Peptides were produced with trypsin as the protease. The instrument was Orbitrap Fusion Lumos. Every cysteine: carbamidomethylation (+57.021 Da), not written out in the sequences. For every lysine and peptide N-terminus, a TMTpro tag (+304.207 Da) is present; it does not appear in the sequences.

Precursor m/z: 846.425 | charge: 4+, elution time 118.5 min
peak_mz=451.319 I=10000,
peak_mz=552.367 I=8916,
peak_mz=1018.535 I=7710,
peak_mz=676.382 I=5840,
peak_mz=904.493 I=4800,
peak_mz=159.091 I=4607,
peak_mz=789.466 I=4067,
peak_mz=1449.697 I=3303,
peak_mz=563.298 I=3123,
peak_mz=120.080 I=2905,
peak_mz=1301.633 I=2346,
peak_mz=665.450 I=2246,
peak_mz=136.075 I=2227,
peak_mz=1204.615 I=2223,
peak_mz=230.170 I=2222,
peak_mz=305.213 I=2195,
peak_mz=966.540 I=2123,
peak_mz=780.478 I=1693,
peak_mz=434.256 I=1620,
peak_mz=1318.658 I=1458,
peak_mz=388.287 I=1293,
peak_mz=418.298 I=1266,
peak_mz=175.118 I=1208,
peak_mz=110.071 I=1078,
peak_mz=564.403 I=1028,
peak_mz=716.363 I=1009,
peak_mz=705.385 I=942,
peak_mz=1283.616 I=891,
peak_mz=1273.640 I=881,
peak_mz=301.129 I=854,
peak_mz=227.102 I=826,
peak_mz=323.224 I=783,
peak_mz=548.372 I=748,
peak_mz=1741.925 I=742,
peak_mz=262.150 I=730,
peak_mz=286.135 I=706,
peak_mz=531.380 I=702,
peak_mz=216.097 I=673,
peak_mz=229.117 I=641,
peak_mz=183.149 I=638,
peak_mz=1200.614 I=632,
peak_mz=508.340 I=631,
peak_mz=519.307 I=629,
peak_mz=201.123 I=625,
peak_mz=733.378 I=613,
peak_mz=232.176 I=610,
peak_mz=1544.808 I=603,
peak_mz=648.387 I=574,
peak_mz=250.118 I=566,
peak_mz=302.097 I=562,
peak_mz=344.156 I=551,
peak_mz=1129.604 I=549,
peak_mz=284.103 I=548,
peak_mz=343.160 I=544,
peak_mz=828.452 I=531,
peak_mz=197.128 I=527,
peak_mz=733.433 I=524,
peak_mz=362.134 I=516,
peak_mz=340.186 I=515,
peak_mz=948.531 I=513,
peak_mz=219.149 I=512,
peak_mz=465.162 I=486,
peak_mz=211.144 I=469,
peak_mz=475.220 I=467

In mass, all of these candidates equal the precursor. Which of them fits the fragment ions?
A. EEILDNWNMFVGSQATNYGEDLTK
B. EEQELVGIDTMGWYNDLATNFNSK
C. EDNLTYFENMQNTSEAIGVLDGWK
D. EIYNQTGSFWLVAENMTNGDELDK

A, peptide EEILDNWNMFVGSQATNYGEDLTK.

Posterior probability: 99%
Fragment assignments:
y_1: 451.319
y_2: 552.367
b_6: 1018.535
b_3: 676.382
b_5: 904.493
immonium W: 159.091
b_4: 789.466
b_9: 1449.697
b_2: 563.298
immonium F: 120.080
b_8-NH3: 1301.633
y_3: 665.450
immonium Y: 136.075
b_7: 1204.615
whole tag: 305.213
y_6: 966.540
y_4: 780.478
b_1: 434.256
b_8: 1318.658
NW internal: 301.129
SQ internal: 216.097
LD internal: 229.117
LD-CO internal: 201.123
a_3: 648.387
GED internal: 302.097
GSQA internal: 344.156
y_7: 1129.604
LDN internal: 343.160
y_6-H2O: 948.531
YGED internal: 465.162